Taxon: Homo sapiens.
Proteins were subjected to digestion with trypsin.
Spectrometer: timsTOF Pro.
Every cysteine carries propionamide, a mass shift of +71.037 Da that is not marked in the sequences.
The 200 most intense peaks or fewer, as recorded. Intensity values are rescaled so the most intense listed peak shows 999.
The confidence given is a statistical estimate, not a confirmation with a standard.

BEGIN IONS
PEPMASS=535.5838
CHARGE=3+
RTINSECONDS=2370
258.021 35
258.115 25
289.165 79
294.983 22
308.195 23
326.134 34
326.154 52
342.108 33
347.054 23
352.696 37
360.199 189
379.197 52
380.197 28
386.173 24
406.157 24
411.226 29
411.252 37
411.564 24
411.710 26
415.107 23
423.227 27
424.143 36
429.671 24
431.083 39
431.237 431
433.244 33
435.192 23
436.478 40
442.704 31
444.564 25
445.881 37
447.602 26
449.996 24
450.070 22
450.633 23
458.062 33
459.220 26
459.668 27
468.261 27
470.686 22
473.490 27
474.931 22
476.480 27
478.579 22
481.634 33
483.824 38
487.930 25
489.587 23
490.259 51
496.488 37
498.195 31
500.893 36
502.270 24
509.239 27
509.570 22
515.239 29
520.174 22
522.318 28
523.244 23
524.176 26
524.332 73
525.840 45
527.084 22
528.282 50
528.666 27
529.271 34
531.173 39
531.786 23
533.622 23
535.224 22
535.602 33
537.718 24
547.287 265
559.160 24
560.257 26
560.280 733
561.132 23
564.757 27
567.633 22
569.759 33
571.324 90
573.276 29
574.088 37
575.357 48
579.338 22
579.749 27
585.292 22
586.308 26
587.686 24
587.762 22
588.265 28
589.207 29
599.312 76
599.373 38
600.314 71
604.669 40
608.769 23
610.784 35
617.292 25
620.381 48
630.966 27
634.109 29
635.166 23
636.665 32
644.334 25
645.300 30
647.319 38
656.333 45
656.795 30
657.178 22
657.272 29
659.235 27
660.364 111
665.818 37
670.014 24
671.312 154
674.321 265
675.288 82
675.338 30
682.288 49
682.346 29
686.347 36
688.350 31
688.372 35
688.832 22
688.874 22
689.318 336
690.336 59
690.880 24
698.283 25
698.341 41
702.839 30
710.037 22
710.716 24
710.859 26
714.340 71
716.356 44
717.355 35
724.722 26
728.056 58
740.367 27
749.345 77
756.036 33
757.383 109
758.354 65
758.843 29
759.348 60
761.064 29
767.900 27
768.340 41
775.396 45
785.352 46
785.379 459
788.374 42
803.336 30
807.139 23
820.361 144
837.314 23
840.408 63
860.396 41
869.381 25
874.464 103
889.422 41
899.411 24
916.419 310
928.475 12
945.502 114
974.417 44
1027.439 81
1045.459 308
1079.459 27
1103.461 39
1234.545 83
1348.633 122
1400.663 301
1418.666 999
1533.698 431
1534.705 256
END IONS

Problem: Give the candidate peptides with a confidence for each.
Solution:
1. ADALREEMEEAANR: secure

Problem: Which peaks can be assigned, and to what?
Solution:
y2: 289.165
y3: 360.199
y4: 431.237
y5: 560.280
b10++: 587.762
b10++ isotope: 588.265
y10-H2O++: 608.769
b6: 656.333
y6-H2O: 671.312
y11++: 674.321
y6: 689.318
a7: 757.383
y13-H2O++: 758.354
y13-NH3++: 758.843
b7: 785.379
y7-NH3: 803.336
y7: 820.361
b8: 916.419
b9-H2O: 1027.439
b9: 1045.459
y10: 1234.545
y12-H2O: 1400.663
y12: 1418.666
y13: 1533.698
y13 isotope: 1534.705

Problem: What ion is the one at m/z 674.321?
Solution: m/z 674.321 corresponds to y11++, i.e. the last 11 residues (LREEMEEAANR), charge 2+.

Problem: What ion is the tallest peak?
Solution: At m/z 1418.666 the ion is y12, which denotes the last 12 residues (ALREEMEEAANR), charge 1+.